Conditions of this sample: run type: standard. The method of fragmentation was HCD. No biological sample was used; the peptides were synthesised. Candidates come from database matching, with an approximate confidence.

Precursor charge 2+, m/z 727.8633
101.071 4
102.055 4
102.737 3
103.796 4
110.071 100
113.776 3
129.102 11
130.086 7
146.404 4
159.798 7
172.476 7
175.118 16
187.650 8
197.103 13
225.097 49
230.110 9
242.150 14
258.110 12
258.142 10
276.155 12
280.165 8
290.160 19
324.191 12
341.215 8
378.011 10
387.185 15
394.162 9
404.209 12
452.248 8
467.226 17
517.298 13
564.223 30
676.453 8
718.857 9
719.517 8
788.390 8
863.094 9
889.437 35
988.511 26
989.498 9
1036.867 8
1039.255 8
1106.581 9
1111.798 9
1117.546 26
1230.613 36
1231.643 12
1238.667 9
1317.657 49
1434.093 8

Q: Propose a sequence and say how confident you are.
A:
1. HSLEVTQEEVQR, confident

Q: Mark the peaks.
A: 101.071 (imm. Q) | 102.055 (imm. E) | 110.071 (imm. H) | 175.118 (y1) | 197.103 (a2) | 225.097 (b2) | 258.110 (internal-QE) | 467.226 (b4) | 718.857 (precursor-H2O++) | 788.390 (y6) | 889.437 (y7) | 988.511 (y8) | 1117.546 (y9) | 1230.613 (y10) | 1317.657 (y11)

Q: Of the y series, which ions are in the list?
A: y1, y6, y7, y8, y9, y10 and y11.

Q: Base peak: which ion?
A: mz=110.071; ion=imm. H; description=the immonium ion of histidine

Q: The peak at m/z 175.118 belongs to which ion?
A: For m/z 175.118, the assignment is y1: the last residue (R), charge 1+.